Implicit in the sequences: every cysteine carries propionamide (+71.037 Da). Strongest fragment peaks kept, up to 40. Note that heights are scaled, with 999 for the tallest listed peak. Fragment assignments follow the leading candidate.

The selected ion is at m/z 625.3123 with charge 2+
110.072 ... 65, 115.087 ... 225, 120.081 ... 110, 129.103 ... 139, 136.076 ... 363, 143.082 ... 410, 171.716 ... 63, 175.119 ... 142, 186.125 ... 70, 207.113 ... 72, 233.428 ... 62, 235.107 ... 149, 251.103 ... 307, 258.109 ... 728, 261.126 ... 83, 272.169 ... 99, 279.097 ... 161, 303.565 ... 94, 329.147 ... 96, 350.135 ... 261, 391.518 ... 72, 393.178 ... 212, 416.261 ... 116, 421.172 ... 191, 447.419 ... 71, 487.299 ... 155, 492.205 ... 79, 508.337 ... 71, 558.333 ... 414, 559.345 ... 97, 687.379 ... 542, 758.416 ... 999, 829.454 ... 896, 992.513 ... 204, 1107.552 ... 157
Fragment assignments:
758.416 → y7+
829.454 → y8+
258.109 → b3+
687.379 → y6+
558.333 → y5+
143.082 → b2+
136.076 → imm(Y)
251.103 → int DY-CO
350.135 → int ADY
115.087 → a2+
393.178 → a4+
992.513 → y9+
421.172 → b4+
279.097 → int DY
1107.552 → y10+
487.299 → y4+
235.107 → int YA
175.119 → y1+
416.261 → y3+
492.205 → b5+
207.113 → int YA-CO
Possible sequences:
* AADYAAQ[+0.9840]AAQLR: almost certain, 99%
Chemical formula: C53H84N16O19; Theoretical neutral mass: 1248.6099 Da; Precursor error: +0.1 ppm; Bond coverage: 9 of 11; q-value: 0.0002; Order not fixed by the main ion series: Q10-L11

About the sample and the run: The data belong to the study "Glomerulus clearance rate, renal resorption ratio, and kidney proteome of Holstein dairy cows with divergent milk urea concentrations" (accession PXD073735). The sample was obtained from Bos taurus. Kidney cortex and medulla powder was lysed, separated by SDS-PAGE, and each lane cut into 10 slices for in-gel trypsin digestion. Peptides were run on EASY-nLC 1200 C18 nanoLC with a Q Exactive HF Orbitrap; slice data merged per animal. Experimental condition: strain: German Holstein; material: kidney cortex and medulla; medium: total mixed ration, 15% crude protein. enzyme=trypsin. Instrument of acquisition: Q Exactive HF.